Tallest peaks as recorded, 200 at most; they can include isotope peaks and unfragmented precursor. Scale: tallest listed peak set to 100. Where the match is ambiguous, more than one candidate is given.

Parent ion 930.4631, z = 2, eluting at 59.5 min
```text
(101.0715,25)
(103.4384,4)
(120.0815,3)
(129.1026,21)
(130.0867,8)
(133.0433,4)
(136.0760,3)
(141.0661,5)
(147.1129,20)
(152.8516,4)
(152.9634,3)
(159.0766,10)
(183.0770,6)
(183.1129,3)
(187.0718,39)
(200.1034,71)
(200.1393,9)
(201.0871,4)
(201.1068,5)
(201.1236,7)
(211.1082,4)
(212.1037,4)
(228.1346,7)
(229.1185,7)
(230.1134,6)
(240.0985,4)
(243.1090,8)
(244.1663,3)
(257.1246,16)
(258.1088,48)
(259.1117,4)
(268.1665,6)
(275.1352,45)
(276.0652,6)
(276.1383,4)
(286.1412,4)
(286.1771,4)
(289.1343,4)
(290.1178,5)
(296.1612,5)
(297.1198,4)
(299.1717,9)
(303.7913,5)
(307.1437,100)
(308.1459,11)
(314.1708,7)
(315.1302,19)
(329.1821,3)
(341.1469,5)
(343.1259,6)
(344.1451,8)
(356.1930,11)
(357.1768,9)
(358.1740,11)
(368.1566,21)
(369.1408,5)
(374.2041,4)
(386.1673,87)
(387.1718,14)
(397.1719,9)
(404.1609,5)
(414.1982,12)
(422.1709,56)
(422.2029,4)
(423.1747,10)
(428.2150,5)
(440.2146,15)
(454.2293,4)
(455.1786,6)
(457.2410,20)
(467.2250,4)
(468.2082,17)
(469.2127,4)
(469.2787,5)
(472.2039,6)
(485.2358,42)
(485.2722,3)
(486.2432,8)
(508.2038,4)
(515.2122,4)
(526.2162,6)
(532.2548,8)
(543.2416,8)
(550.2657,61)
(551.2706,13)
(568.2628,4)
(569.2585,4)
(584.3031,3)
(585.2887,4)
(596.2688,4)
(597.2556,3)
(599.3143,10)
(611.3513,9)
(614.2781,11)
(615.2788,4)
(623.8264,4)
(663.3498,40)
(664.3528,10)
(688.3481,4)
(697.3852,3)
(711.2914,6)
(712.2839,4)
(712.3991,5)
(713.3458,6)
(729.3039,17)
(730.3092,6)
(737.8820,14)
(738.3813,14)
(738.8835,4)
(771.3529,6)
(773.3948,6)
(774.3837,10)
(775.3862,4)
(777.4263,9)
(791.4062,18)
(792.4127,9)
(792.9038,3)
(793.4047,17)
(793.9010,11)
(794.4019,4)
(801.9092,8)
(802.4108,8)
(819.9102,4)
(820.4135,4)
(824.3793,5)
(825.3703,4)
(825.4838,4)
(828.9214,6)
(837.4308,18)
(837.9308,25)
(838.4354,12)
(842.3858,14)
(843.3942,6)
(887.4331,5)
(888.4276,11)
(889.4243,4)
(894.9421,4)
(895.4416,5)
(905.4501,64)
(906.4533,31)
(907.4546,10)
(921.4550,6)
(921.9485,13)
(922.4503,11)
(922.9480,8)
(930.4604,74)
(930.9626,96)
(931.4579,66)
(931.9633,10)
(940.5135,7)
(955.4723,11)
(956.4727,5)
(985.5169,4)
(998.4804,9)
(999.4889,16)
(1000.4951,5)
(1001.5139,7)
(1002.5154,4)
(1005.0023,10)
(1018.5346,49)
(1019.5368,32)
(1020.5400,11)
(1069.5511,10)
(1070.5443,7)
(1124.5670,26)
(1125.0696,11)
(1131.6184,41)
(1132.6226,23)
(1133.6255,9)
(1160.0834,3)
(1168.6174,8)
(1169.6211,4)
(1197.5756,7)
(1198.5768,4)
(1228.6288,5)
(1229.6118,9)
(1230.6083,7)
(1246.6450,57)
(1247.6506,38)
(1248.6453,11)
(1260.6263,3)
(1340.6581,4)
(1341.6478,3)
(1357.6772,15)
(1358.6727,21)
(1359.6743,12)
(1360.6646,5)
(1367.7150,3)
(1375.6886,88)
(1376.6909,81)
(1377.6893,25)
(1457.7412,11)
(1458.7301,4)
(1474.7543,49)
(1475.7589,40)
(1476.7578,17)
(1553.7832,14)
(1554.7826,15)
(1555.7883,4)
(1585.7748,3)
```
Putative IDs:
#1 ADAQVEDLLNQLKDC(cam)K: 99%
Mods: carbamidomethylation on C15 | Molecular formula: C77H130N22O29S | Intensity explained: 84% | Backbone bonds with an ion: 15 of 15 | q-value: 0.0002 | Precursor neutral mass: 1858.912 Da | Order not fixed by the main ion series: none
Explained peaks:
101.0715 Imm-Q
129.1026 y(1)-H2O+
130.0867 y(1)-NH3+
133.0433 Imm-C(cam)
147.1129 y(1)+
159.0766 a(2)+
187.0718 b(2)+
200.1034 AQ internal
200.1393 QV-CO internal
201.1068 AQ internal M+1
201.1236 VE-CO internal
211.1082 VE-H2O internal
228.1346 QV internal
229.1185 VE internal
230.1134 a(3)+
240.0985 b(3)-H2O+
243.1090 NQ internal
258.1088 b(3)+
259.1117 b(3)+ M+1
276.0652 DC(cam) internal
289.1343 y(2)-H2O+
290.1178 y(2)-NH3+
299.1717 AQV internal
307.1437 y(2)+
308.1459 y(2)+ M+1
315.1302 DAQ internal
344.1451 VED internal
356.1930 LNQ internal
357.1768 QVE internal
358.1740 a(4)+
368.1566 b(4)-H2O+
369.1408 b(4)-NH3+
386.1673 b(4)+
387.1718 b(4)+ M+1
404.1609 y(3)-H2O+
414.1982 DAQV internal
422.1709 y(3)+
423.1747 y(3)+ M+1
428.2150 AQVE internal
457.2410 a(5)+
467.2250 b(5)-H2O+
468.2082 b(5)-NH3+
469.2127 b(5)-NH3+ M+1
469.2787 LLNQ internal
472.2039 QVED internal
485.2358 b(5)+
485.2722 QLKD internal
486.2432 b(5)+ M+1
532.2548 y(4)-H2O+
550.2657 y(4)+
551.2706 y(4)+ M+1
596.2688 b(6)-H2O+
597.2556 b(6)-NH3+
614.2781 b(6)+
615.2788 b(6)+ M+1
623.8264 y(10)++
663.3498 y(5)+
664.3528 y(5)+ M+1
688.3481 y(11)++
711.2914 b(7)-H2O+
712.2839 b(7)-NH3+
729.3039 b(7)+
730.3092 b(7)+ M+1
737.8820 y(12)++
738.3813 y(12)++ M+1
738.8835 y(12)++ M+2
773.3948 y(6)-H2O+
774.3837 y(6)-NH3+
775.3862 y(6)-NH3+ M+1
791.4062 y(6)+
792.4127 y(6)+ M+1
792.9038 y(13)-H2O++
793.4047 y(13)-NH3++
793.9010 y(13)-NH3++ M+1
794.4019 y(13)-NH3++ M+2
801.9092 y(13)++
802.4108 y(13)++ M+1
824.3793 b(8)-H2O+
825.3703 b(8)-NH3+
828.9214 y(14)-NH3++
837.4308 y(14)++
837.9308 y(14)++ M+1
838.4354 y(14)++ M+2
842.3858 b(8)+
843.3942 b(8)+ M+1
887.4331 y(7)-H2O+
888.4276 y(7)-NH3+
889.4243 y(7)-NH3+ M+1
894.9421 y(15)++
895.4416 y(15)++ M+1
905.4501 y(7)+
906.4533 y(7)+ M+1
907.4546 y(7)+ M+2
921.4550 precursor-H2O++
921.9485 precursor-NH3++
922.4503 precursor-NH3++ M+1
922.9480 precursor-NH3++ M+2
930.4604 precursor++
930.9626 precursor++ M+1
931.4579 precursor++ M+2
931.9633 precursor++ M+3
955.4723 b(9)+
956.4727 b(9)+ M+1
1001.5139 y(8)-NH3+
1002.5154 y(8)-NH3+ M+1
1018.5346 y(8)+
1019.5368 y(8)+ M+1
1020.5400 y(8)+ M+2
1131.6184 y(9)+
1132.6226 y(9)+ M+1
1133.6255 y(9)+ M+2
1197.5756 b(11)+
1198.5768 b(11)+ M+1
1228.6288 y(10)-H2O+
1229.6118 y(10)-NH3+
1230.6083 y(10)-NH3+ M+1
1246.6450 y(10)+
1247.6506 y(10)+ M+1
1248.6453 y(10)+ M+2
1357.6772 y(11)-H2O+
1358.6727 y(11)-NH3+
1359.6743 y(11)-NH3+ M+1
1375.6886 y(11)+
1376.6909 y(11)+ M+1
1377.6893 y(11)+ M+2
1457.7412 y(12)-NH3+
1474.7543 y(12)+
1475.7589 y(12)+ M+1
1476.7578 y(12)+ M+2
1553.7832 b(14)+
1554.7826 b(14)+ M+1
1555.7883 b(14)+ M+2

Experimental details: The origin of the sample is Actinia fragacea. Conditions of this sample: extract: SDT buffer protein extract, trypsin digest. Protease used: trypsin. These are HCD spectra acquired on Q Exactive HF.